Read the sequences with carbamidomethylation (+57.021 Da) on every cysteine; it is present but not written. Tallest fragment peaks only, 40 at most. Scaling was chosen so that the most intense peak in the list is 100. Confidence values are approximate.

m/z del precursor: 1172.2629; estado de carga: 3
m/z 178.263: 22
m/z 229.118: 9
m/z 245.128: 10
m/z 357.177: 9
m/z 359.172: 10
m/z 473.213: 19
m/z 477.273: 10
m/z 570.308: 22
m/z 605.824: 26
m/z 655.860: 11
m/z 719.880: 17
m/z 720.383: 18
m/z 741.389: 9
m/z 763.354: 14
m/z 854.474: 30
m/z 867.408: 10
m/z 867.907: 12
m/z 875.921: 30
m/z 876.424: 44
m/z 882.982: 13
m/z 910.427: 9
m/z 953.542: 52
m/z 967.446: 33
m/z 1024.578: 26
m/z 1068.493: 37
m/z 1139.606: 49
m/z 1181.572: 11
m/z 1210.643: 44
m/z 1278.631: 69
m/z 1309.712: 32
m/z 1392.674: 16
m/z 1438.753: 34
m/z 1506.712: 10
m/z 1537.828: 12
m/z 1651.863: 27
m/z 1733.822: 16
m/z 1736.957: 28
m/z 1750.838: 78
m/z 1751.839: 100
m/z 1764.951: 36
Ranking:
1. IRDIENLVADAVEVNIPFNNPITGFCAFTHK | confident, 99%
Chemical formula: C158H244N42O47S; Mass error: -1.3 ppm; Bonds covered: 19 of 30; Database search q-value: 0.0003; Residues whose order the peaks leave open: I1-N6, P17-F18, C26-K31
Peak annotations:
m/z 178.263: 22 [?]
m/z 229.118: 9 [int DI]
m/z 245.128: 10 [int PF]
m/z 357.177: 9 [int IEN]
m/z 359.172: 10 [int PFN]
m/z 473.213: 19 [int PFNN]
m/z 477.273: 10 [b8(2+)]
m/z 570.308: 22 [b10(2+)]
m/z 605.824: 26 [b11(2+)]
m/z 655.860: 11 [?]
m/z 719.880: 17 [b13(2+)]
m/z 720.383: 18 [b13(2+) 13C]
m/z 741.389: 9 [b6]
m/z 763.354: 14 [y6]
m/z 854.474: 30 [b7]
m/z 867.408: 10 [y15-17(2+)]
m/z 867.907: 12 [y15-17(2+) 13C]
m/z 875.921: 30 [y15(2+)]
m/z 876.424: 44 [y15(2+) 13C]
m/z 882.982: 13 [b16(2+)]
m/z 910.427: 9 [y7]
m/z 953.542: 52 [b8]
m/z 967.446: 33 [y8]
m/z 1024.578: 26 [b9]
m/z 1068.493: 37 [y9]
m/z 1139.606: 49 [b10]
m/z 1181.572: 11 [y10]
m/z 1210.643: 44 [b11]
m/z 1278.631: 69 [y11]
m/z 1309.712: 32 [b12]
m/z 1392.674: 16 [y12]
m/z 1438.753: 34 [b13]
m/z 1506.712: 10 [y13]
m/z 1537.828: 12 [b14]
m/z 1651.863: 27 [b15]
m/z 1733.822: 16 [y15-17]
m/z 1736.957: 28 [a16]
m/z 1750.838: 78 [y15]
m/z 1751.839: 100 [y15 13C]
m/z 1764.951: 36 [b16]

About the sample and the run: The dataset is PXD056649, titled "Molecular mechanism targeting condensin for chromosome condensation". Origin (species): Saccharomyces cerevisiae. The enzyme used for digestion was trypsin. Spectra were acquired on Orbitrap Fusion Lumos.